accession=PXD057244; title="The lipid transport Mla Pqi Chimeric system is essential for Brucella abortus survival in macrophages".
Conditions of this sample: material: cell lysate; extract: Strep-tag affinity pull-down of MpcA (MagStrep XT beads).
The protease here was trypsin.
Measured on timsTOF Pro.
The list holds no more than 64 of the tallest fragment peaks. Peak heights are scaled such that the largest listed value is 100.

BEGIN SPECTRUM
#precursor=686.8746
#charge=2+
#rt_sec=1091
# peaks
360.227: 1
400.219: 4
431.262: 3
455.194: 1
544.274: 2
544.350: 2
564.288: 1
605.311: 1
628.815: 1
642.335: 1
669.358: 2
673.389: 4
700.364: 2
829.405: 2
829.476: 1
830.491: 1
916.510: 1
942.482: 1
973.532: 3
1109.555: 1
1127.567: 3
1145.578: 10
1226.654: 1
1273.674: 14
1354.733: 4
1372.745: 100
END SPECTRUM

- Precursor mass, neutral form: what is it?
  Taking the proton mass 1.00728 off the m/z and then multiplying by 2 gives 1371.735 Da.

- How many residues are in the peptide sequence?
  14 residues.

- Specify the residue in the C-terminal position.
  K (lysine).

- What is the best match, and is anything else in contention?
  1) VKGDGSGVELANVK, secure, 99%

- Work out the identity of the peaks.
  y3+ at 360.227 | y4+ at 431.262 | y5+ at 544.350 | y6+ at 673.389 | y8+ at 829.476 | y9+ at 916.510 | y10+ at 973.532 | y12+ at 1145.578 | y13+ at 1273.674 | b4+ at 400.219 | b6+ at 544.274 | b8+ at 700.364 | b9+ at 829.405 | b10+ at 942.482 | b12+ at 1127.567 | b12++ at 564.288 | b12-H2O+ at 1109.555 | b13-NH3++ at 605.311 | precursor+ at 1372.745

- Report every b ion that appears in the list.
  b4, b6, b8, b9, b10 and b12.

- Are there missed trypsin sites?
  1 skipped, after K2.

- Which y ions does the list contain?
  y3, y4, y5, y6, y8, y9, y10, y12 and y13.